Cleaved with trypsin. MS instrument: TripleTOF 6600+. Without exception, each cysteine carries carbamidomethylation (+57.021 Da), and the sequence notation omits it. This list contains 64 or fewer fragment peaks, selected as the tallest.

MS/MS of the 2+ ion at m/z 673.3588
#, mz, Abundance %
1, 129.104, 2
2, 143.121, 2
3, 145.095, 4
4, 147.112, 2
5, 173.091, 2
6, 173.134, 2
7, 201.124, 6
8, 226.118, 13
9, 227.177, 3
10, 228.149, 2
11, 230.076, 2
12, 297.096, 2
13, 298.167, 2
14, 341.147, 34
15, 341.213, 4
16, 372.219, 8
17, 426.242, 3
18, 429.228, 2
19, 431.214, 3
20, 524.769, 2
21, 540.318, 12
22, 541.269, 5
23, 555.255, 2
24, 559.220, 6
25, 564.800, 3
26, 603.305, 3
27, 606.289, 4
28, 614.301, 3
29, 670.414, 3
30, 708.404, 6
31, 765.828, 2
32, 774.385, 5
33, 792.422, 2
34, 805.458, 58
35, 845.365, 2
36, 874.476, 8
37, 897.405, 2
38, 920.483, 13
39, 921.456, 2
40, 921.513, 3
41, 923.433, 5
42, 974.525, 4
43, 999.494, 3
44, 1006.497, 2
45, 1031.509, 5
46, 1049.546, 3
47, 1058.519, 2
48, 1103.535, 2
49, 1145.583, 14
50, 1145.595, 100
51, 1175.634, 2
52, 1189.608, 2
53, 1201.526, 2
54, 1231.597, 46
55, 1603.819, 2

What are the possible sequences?
SLPQDPPAPAPQK [0.99]

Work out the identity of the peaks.
y11 = 1145.60, y8 = 805.46, int. PQD = 341.15, int. PQ = 226.12, y9 = 920.48, y5 = 540.32, y3 = 372.22, y7 = 708.40, b2 = 201.12, b5 = 541.27, y10-NH3 = 1031.51, int. PQDPPA = 606.29, b4 = 426.24, y1-H2O = 129.10, y1 = 147.11, y10²⁺ = 524.77

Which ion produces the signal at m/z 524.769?
The peak at m/z 524.769 is the ion y10²⁺, which here means the last 10 residues (QDPPAPAPQK), charge 2+.

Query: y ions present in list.
y1, y3, y5, y7, y8, y9, y10 and y11.

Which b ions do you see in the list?
b2, b4 and b5.

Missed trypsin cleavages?
The peptide contains none.